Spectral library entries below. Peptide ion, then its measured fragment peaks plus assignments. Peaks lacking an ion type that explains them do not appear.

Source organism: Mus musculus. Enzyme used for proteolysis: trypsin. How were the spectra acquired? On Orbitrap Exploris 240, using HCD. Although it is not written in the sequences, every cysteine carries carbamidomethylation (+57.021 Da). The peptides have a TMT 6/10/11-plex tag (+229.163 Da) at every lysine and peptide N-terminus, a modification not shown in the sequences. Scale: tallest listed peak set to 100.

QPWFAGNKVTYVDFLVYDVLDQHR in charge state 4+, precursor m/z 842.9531
- 110.071 | 26 "imm. H"
- 120.080 | 87 "imm. F"
- 136.075 | 46 "imm. Y"
- 159.091 | 7 "imm. W"
- 175.118 | 23 "y1"
- 215.102 | 6 "VD internal"
- 230.169 | 29 "intact tag"
- 279.097 | 7 "YD internal"
- 312.177 | 7 "y2"
- 358.228 | 32 "b1"
- 378.165 | 11 "YVD internal"
- 440.235 | 31 "y3"
- 555.263 | 17 "y4"
- 600.367 | 7 "AGNK internal"
- 641.360 | 14 "b3"
- 668.345 | 22 "y5"
- 694.398 | 16 "b8 2+"
- 694.901 | 18 "b8 2+ iso1"
- 743.931 | 21 "b9 2+"
- 744.433 | 21 "b9 2+ iso1"
- 767.413 | 26 "y6"
- 785.452 | 11 "b10-H2O 2+"
- 788.429 | 11 "b4"
- 794.454 | 25 "b10 2+"
- 875.990 | 14 "b11 2+"
- 882.441 | 33 "y7"
- 925.520 | 9 "b12 2+"
- 983.034 | 100 "b13 2+"
- 1028.481 | 6 "y8-NH3"
- 1045.504 | 54 "y8"
- 1056.570 | 33 "b14 2+"
- 1113.112 | 11 "b15 2+"
- 1144.574 | 27 "y9"
- 1257.652 | 6 "y10"
Conf.: confident

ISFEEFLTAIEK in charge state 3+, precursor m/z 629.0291
- 120.081 | 86 "imm. F"
- 145.097 | 6 "TA-CO internal"
- 173.092 | 3 "TA internal"
- 197.128 | 11 "LT-H2O internal"
- 215.139 | 3 "LT internal"
- 230.170 | 23 "intact tag"
- 259.093 | 3 "EE internal"
- 286.176 | 3 "LTA internal"
- 315.259 | 5 "a1"
- 343.254 | 8 "b1"
- 376.275 | 54 "y1"
- 430.286 | 6 "b2"
- 487.308 | 7 "y2-H2O"
- 505.318 | 66 "y2"
- 577.355 | 12 "b3"
- 618.402 | 40 "y3"
- 678.403 | 4 "a4"
- 689.439 | 21 "y4"
- 706.396 | 33 "b4"
- 790.487 | 25 "y5"
- 807.444 | 11 "a5"
- 817.428 | 3 "b5-H2O"
- 835.439 | 100 "b5"
- 954.511 | 9 "a6"
- 964.497 | 3 "b6-H2O"
- 982.508 | 48 "b6"
- 1095.598 | 4 "b7"
Conf.: confident

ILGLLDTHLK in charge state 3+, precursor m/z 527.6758
- 110.071 | 94 "imm. H"
- 171.112 | 1 "LG internal"
- 211.119 | 6 "TH-CO internal"
- 217.081 | 1 "DT internal"
- 221.103 | 2 "TH-H2O internal"
- 223.155 | 6 "HL-CO internal"
- 229.118 | 4 "LD internal"
- 230.169 | 21 "intact tag"
- 239.114 | 15 "TH internal"
- 251.150 | 5 "HL internal"
- 284.196 | 2 "LGL internal"
- 313.713 | 32 "y3 2+"
- 315.259 | 7 "a1"
- 343.254 | 17 "b1"
- 352.198 | 3 "THL internal"
- 354.140 | 1 "DTH internal"
- 359.248 | 2 "y1-NH3"
- 364.237 | 13 "y4 2+"
- 376.275 | 64 "y1"
- 421.749 | 3 "y5 2+"
- 428.342 | 1 "a2"
- 456.338 | 12 "b2"
- 478.292 | 2 "y6 2+"
- 489.359 | 100 "y2"
- 513.359 | 37 "b3"
- 521.672 | 5 "p-H2O 3+"
- 537.828 | 2 "b8-H2O 2+"
- 546.835 | 3 "b8 2+"
- 563.343 | 2 "y8 2+"
- 598.448 | 9 "a4"
- 619.886 | 3 "y9 2+"
- 626.449 | 40 "b4"
- 711.533 | 3 "a5"
- 727.465 | 8 "y4"
- 739.527 | 16 "b5"
- 842.493 | 8 "y5"
- 854.554 | 60 "b6"
- 927.607 | 5 "a7"
- 937.591 | 9 "b7-H2O"
- 955.602 | 20 "b7"
Conf.: confident

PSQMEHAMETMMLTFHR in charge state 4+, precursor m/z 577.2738
- 110.071 | 62 "imm. H"
- 120.081 | 30 "imm. F"
- 158.092 | 5 "y1-NH3"
- 175.119 | 39 "y1"
- 209.103 | 5 "HA internal"
- 230.170 | 17 "intact tag"
- 285.135 | 5 "FH internal"
- 295.151 | 11 "y2-NH3"
- 312.178 | 20 "y2"
- 344.127 | 5 "MET-H2O internal"
- 362.135 | 10 "MET internal"
- 459.246 | 31 "y3"
- 470.231 | 86 "b6 2+"
- 505.750 | 100 "b7 2+"
- 542.313 | 12 "b3"
- 560.294 | 78 "y4"
- 571.270 | 37 "b8 2+"
- 635.791 | 66 "b9 2+"
- 655.366 | 6 "y5-H2O"
- 673.380 | 42 "y5"
- 677.310 | 84 "b10-H2O 2+"
- 686.315 | 38 "b10 2+"
- 774.402 | 7 "a5"
- 802.396 | 47 "b5"
- 804.418 | 23 "y6"
- 939.456 | 13 "b6"
- 1010.494 | 7 "b7"
Conf.: confident

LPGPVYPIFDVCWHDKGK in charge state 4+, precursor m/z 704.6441
- 110.071 | 13 "imm. H"
- 120.081 | 19 "imm. F"
- 133.043 | 5 "imm. C(cam)"
- 136.075 | 100 "imm. Y"
- 159.091 | 7 "imm. W"
- 183.149 | 32 "PI-CO internal"
- 211.144 | 14 "PI internal"
- 230.170 | 36 "intact tag"
- 263.102 | 4 "FD internal"
- 315.259 | 10 "a1"
- 343.254 | 39 "b1"
- 348.218 | 3 "y5 3+"
- 351.202 | 7 "PGPV internal"
- 358.212 | 3 "PIF internal"
- 376.275 | 17 "y1"
- 395.780 | 15 "y3 2+"
- 433.297 | 12 "y2"
- 453.294 | 9 "y4 2+"
- 473.239 | 14 "PIFD internal"
- 497.328 | 76 "b3"
- 514.266 | 6 "PGPVY internal"
- 521.823 | 24 "y5 2+"
- 583.976 | 4 "y10 3+"
- 584.310 | 5 "y10 3+ iso1"
- 594.380 | 3 "b4"
- 614.863 | 18 "y6 2+"
- 665.453 | 25 "a5"
- 693.449 | 79 "b5"
- 694.877 | 24 "y7 2+"
- 744.411 | 23 "y8 2+"
- 790.554 | 16 "y3"
- 801.925 | 18 "y9 2+"
- 828.517 | 11 "a6"
- 856.512 | 41 "b6"
- 875.460 | 36 "y10 2+"
- 905.581 | 9 "y4"
- 932.002 | 12 "y11 2+"
- 980.528 | 19 "y12 2+"
- 981.029 | 30 "y12 2+ iso1"
- 1042.638 | 9 "y5"
- 1228.720 | 5 "y6"
- 1388.749 | 3 "y7"
- 1389.750 | 3 "y7 iso1"
Conf.: confident

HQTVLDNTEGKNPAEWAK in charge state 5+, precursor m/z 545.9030
- 110.071 | 40 "imm. H"
- 159.091 | 25 "imm. W"
- 230.170 | 42 "intact tag"
- 289.666 | 16 "b3-H2O 2+"
- 298.139 | 7 "PAE internal"
- 298.670 | 16 "b3 2+"
- 308.686 | 7 "y3-NH3 2+"
- 339.200 | 8 "b4-H2O 2+"
- 348.205 | 13 "b4 2+"
- 367.228 | 6 "b1"
- 376.275 | 100 "y1"
- 447.312 | 45 "y2"
- 462.260 | 17 "b6 2+"
- 514.273 | 11 "y7-NH3 2+"
- 519.281 | 13 "b7 2+"
- 529.329 | 18 "GKN internal"
- 560.799 | 8 "b8-H2O 2+"
- 578.320 | 6 "b3-H2O"
- 596.334 | 8 "b3"
- 633.391 | 28 "y3"
- 695.402 | 16 "b4"
- 762.433 | 19 "y4"
- 808.487 | 10 "b5"
- 923.512 | 10 "b6"
Conf.: confident